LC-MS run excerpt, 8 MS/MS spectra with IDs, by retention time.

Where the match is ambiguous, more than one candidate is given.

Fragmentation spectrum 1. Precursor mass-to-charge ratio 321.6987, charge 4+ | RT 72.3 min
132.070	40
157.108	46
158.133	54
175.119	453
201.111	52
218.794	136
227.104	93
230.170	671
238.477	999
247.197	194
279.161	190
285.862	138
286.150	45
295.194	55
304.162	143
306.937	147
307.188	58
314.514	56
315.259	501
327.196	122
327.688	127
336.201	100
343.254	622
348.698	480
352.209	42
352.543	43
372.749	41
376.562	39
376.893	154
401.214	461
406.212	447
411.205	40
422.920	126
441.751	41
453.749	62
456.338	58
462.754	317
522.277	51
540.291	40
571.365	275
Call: [TMT6plex]-IIDRRPER, very strong
Molecular formula: C52[13C]4H99N18[15N]O15 | Precursor mass error: -1.2 ppm | Share of listed intensity explained: 77% | Residues the ladder does not order: none
Matched peaks:
132.070	40	unassigned
157.108	46	y1-H2O
158.133	54	unassigned
175.119	453	y1
201.111	52	y3++
218.794	136	unassigned
227.104	93	internal PE
230.170	671	cleaved tag
238.477	999	y5+++
247.197	194	unassigned
279.161	190	y4++
285.862	138	unassigned
286.150	45	y2-H2O
295.194	55	b5+++
304.162	143	y2
306.937	147	unassigned
307.188	58	unassigned
314.514	56	y7+++
315.259	501	a1
327.196	122	unassigned
327.688	127	unassigned
336.201	100	unassigned
343.254	622	b1
348.698	480	y5-NH3++
352.209	42	unassigned
352.543	43	unassigned
372.749	41	unassigned
376.562	39	unassigned
376.893	154	unassigned
401.214	461	y3
406.212	447	y6-NH3++
411.205	40	unassigned
422.920	126	unassigned
441.751	41	unassigned
453.749	62	unassigned
456.338	58	b2
462.754	317	y7-NH3++
522.277	51	unassigned
540.291	40	y4-NH3
571.365	275	b3

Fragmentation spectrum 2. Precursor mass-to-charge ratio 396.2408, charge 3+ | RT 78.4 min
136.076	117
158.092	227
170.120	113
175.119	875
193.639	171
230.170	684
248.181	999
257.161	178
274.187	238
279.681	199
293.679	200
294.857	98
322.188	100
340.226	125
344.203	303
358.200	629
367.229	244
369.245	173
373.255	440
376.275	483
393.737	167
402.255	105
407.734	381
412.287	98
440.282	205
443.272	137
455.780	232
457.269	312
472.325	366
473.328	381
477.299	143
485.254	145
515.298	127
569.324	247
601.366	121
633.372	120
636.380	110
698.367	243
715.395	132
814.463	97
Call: [TMT6plex]-RAEEVVVR, very strong
Molecular formula: C48[13C]4H92N15[15N]O15 | Precursor mass error: -2.3 ppm | Share of listed intensity explained: 55% | Residues the ladder does not order: A2-E3
Matched peaks:
136.076	117	unassigned
158.092	227	y1-NH3
170.120	113	unassigned
175.119	875	y1
193.639	171	b1++
230.170	684	cleaved tag
248.181	999	unassigned
257.161	178	y2-NH3
274.187	238	y2
279.681	199	unassigned
293.679	200	b3++
294.857	98	unassigned
322.188	100	unassigned
340.226	125	unassigned
344.203	303	unassigned
358.200	629	b4++
367.229	244	unassigned
369.245	173	unassigned
373.255	440	y3
376.275	483	unassigned
393.737	167	unassigned
402.255	105	unassigned
407.734	381	b5++
412.287	98	unassigned
440.282	205	b2-NH3
443.272	137	unassigned
455.780	232	unassigned
457.269	312	b6++
472.325	366	y4
473.328	381	unassigned
477.299	143	unassigned
485.254	145	unassigned
515.298	127	unassigned
569.324	247	b3-NH3
601.366	121	y5
633.372	120	unassigned
636.380	110	unassigned
698.367	243	b4-NH3
715.395	132	b4
814.463	97	b5

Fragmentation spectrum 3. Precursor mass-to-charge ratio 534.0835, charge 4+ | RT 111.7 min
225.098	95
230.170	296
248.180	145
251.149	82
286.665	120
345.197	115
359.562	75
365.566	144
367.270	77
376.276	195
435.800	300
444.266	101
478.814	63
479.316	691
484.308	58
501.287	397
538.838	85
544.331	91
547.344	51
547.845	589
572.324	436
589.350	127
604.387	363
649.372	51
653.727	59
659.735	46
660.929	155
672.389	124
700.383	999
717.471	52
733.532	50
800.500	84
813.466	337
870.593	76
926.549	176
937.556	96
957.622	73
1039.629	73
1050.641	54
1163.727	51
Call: [TMT6plex]-DVGAQILLHSHK[TMT6plex]K[TMT6plex], very strong
Molecular formula: C88[13C]12H168N23[15N]3O24 | Precursor mass error: +0.5 ppm | Share of listed intensity explained: 85% | Residues the ladder does not order: none
Matched peaks:
225.098	95	internal HS
230.170	296	cleaved tag
248.180	145	unassigned
251.149	82	internal LH
286.665	120	unassigned
345.197	115	b1
359.562	75	unassigned
365.566	144	y5+++
367.270	77	y2++
376.276	195	y1
435.800	300	y3++
444.266	101	b2
478.814	63	unassigned
479.316	691	y4++
484.308	58	unassigned
501.287	397	b3
538.838	85	y5-H2O++
544.331	91	a4
547.344	51	unassigned
547.845	589	y5++
572.324	436	b4
589.350	127	unassigned
604.387	363	y6++
649.372	51	unassigned
653.727	59	unassigned
659.735	46	unassigned
660.929	155	y7++
672.389	124	a5
700.383	999	b5
717.471	52	y8++
733.532	50	y2
800.500	84	unassigned
813.466	337	b6
870.593	76	y3
926.549	176	b7
937.556	96	unassigned
957.622	73	y4
1039.629	73	b8
1050.641	54	unassigned
1163.727	51	unassigned

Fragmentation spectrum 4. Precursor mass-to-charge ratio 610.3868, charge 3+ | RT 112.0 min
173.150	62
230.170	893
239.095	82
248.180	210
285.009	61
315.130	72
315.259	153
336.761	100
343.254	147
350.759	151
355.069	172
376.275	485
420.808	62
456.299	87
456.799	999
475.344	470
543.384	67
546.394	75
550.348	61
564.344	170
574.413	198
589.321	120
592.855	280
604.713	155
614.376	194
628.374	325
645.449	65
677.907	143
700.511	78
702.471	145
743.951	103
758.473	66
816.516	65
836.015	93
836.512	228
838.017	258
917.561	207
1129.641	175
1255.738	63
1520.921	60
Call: [TMT6plex]-IK[TMT6plex]PDTNGAVVK[TMT6plex], very strong
Molecular formula: C74[13C]12H148N17[15N]3O22 | Precursor mass error: -0.3 ppm | Share of listed intensity explained: 72% | Residues the ladder does not order: P3-D4
Matched peaks:
173.150	62	unassigned
230.170	893	cleaved tag
239.095	82	unassigned
248.180	210	unassigned
285.009	61	unassigned
315.130	72	unassigned
315.259	153	a1
336.761	100	unassigned
343.254	147	b1
350.759	151	b2++
355.069	172	unassigned
376.275	485	y1
420.808	62	unassigned
456.299	87	unassigned
456.799	999	b4++
475.344	470	y2
543.384	67	unassigned
546.394	75	unassigned
550.348	61	unassigned
564.344	170	b6++
574.413	198	y3
589.321	120	unassigned
592.855	280	b7++
604.713	155	precursor-NH3+++
614.376	194	unassigned
628.374	325	b8++
645.449	65	y4
677.907	143	b9++
700.511	78	b2
702.471	145	y5
743.951	103	y10++
758.473	66	unassigned
816.516	65	y6
836.015	93	unassigned
836.512	228	unassigned
838.017	258	unassigned
917.561	207	y7
1129.641	175	y9
1255.738	63	b8
1520.921	60	unassigned

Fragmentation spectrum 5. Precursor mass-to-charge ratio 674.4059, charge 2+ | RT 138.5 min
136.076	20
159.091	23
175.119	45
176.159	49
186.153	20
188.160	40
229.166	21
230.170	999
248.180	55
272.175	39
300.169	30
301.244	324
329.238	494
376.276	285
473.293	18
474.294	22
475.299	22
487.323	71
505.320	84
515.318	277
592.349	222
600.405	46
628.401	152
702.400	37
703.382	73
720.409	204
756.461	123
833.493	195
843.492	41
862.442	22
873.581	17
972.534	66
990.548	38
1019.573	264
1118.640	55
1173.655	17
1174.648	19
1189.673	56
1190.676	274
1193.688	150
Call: [TMT6plex]-VWLQSEK[TMT6plex], very strong
Molecular formula: C57[13C]8H104N12[15N]2O16 | Precursor mass error: +0.6 ppm | Share of listed intensity explained: 81% | Residues the ladder does not order: none
Matched peaks:
136.076	20	unassigned
159.091	23	imm. W
175.119	45	unassigned
176.159	49	unassigned
186.153	20	unassigned
188.160	40	unassigned
229.166	21	unassigned
230.170	999	cleaved tag
248.180	55	unassigned
272.175	39	internal WL-CO
300.169	30	internal WL
301.244	324	a1
329.238	494	b1
376.276	285	y1
473.293	18	unassigned
474.294	22	unassigned
475.299	22	unassigned
487.323	71	a2
505.320	84	y2
515.318	277	b2
592.349	222	y3
600.405	46	a3
628.401	152	b3
702.400	37	y4-H2O
703.382	73	y4-NH3
720.409	204	y4
756.461	123	b4
833.493	195	y5
843.492	41	b5
862.442	22	unassigned
873.581	17	unassigned
972.534	66	b6
990.548	38	unassigned
1019.573	264	y6
1118.640	55	unassigned
1173.655	17	unassigned
1174.648	19	unassigned
1189.673	56	unassigned
1190.676	274	unassigned
1193.688	150	unassigned

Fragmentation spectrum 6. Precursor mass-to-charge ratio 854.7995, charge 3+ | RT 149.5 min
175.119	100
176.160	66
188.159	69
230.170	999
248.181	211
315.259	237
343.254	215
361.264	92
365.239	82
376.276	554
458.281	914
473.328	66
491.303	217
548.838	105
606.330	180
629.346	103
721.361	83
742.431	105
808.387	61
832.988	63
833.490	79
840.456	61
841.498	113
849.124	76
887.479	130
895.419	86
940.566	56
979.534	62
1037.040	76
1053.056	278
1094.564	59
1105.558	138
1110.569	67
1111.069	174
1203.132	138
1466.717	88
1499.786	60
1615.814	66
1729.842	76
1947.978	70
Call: [TMT6plex]-IDGNLVVRPYTPISSDDDK[TMT6plex], very strong
Molecular formula: C107[13C]8H186N26[15N]2O37 | Precursor mass error: +0.9 ppm | Share of listed intensity explained: 75% | Residues the ladder does not order: G3-N4, P9-T11, P12-I13
Matched peaks:
175.119	100	unassigned
176.160	66	unassigned
188.159	69	unassigned
230.170	999	cleaved tag
248.181	211	unassigned
315.259	237	a1
343.254	215	b1
361.264	92	unassigned
365.239	82	unassigned
376.276	554	y1
458.281	914	b2
473.328	66	unassigned
491.303	217	y2
548.838	105	b8++
606.330	180	y3
629.346	103	b4
721.361	83	y4
742.431	105	b5
808.387	61	y5
832.988	63	unassigned
833.490	79	unassigned
840.456	61	unassigned
841.498	113	b6
849.124	76	precursor-NH3+++
887.479	130	unassigned
895.419	86	y6
940.566	56	b7
979.534	62	unassigned
1037.040	76	unassigned
1053.056	278	y17++
1094.564	59	unassigned
1105.558	138	y8
1110.569	67	y18++
1111.069	174	y18++ isotope
1203.132	138	unassigned
1466.717	88	y11
1499.786	60	unassigned
1615.814	66	unassigned
1729.842	76	unassigned
1947.978	70	unassigned

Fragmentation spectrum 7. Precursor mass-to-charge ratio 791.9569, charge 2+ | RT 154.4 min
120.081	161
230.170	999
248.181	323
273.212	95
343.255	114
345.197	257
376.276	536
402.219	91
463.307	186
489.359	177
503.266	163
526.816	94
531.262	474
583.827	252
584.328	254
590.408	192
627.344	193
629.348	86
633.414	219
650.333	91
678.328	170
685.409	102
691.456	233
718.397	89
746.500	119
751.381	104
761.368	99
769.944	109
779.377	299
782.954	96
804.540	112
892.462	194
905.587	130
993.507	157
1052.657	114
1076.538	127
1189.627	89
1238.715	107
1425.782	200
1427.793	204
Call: [TMT6plex]-DGEFTLTTLK[TMT6plex], very strong
Molecular formula: C66[13C]8H121N13[15N]2O22 | Precursor mass error: -1.7 ppm | Share of listed intensity explained: 66% | Residues the ladder does not order: none
Matched peaks:
120.081	161	imm. F
230.170	999	cleaved tag
248.181	323	unassigned
273.212	95	unassigned
343.255	114	unassigned
345.197	257	b1
376.276	536	y1
402.219	91	b2
463.307	186	unassigned
489.359	177	y2
503.266	163	a3
526.816	94	unassigned
531.262	474	b3
583.827	252	unassigned
584.328	254	unassigned
590.408	192	y3
627.344	193	unassigned
629.348	86	unassigned
633.414	219	unassigned
650.333	91	a4
678.328	170	b4
685.409	102	unassigned
691.456	233	y4
718.397	89	unassigned
746.500	119	unassigned
751.381	104	a5
761.368	99	b5-H2O
769.944	109	unassigned
779.377	299	b5
782.954	96	precursor-H2O++
804.540	112	y5
892.462	194	b6
905.587	130	y6
993.507	157	b7
1052.657	114	y7
1076.538	127	b8-H2O
1189.627	89	b9-H2O
1238.715	107	y9
1425.782	200	unassigned
1427.793	204	unassigned

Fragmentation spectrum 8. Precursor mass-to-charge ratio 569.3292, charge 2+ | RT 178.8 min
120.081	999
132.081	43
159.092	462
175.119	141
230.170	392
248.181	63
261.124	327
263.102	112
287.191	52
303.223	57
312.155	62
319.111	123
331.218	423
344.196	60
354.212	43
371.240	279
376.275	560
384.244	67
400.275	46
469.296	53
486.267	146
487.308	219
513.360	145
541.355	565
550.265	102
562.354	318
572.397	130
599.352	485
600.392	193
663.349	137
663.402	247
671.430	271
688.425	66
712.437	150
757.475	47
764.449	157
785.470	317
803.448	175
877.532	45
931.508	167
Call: [Acetyl]-AFLTTWK[TMT6plex], very strong
Molecular formula: C53[13C]4H85N10[15N]O13 | Precursor mass error: +0.5 ppm | Share of listed intensity explained: 42% | Residues the ladder does not order: A1-F2
Matched peaks:
120.081	999	imm. F
132.081	43	unassigned
159.092	462	imm. W
175.119	141	unassigned
230.170	392	cleaved tag
248.181	63	unassigned
261.124	327	b2
263.102	112	unassigned
287.191	52	unassigned
303.223	57	unassigned
312.155	62	unassigned
319.111	123	unassigned
331.218	423	unassigned
344.196	60	unassigned
354.212	43	unassigned
371.240	279	unassigned
376.275	560	y1
384.244	67	unassigned
400.275	46	unassigned
469.296	53	unassigned
486.267	146	unassigned
487.308	219	unassigned
513.360	145	unassigned
541.355	565	unassigned
550.265	102	unassigned
562.354	318	y2
572.397	130	unassigned
599.352	485	unassigned
600.392	193	unassigned
663.349	137	unassigned
663.402	247	y3
671.430	271	unassigned
688.425	66	unassigned
712.437	150	unassigned
757.475	47	unassigned
764.449	157	y4
785.470	317	unassigned
803.448	175	unassigned
877.532	45	y5
931.508	167	unassigned

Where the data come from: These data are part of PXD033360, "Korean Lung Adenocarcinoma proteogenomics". The origin of the sample is Homo sapiens. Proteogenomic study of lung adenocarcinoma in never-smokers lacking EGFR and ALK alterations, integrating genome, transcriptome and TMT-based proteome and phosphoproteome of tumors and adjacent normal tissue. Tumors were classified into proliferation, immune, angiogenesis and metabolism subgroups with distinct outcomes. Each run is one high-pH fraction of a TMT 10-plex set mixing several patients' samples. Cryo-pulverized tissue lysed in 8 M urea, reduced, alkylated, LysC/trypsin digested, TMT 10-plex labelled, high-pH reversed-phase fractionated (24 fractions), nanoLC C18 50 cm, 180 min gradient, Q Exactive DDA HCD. The sample: material: lung tissue; clinical group: never-smoker lung adenocarcinoma without EGFR or ALK alteration; extract: tryptic peptides, high-pH reversed-phase fraction, global proteome; fraction: 19. The protease here was trypsin. Instrument: Q Exactive; fragmentation: HCD.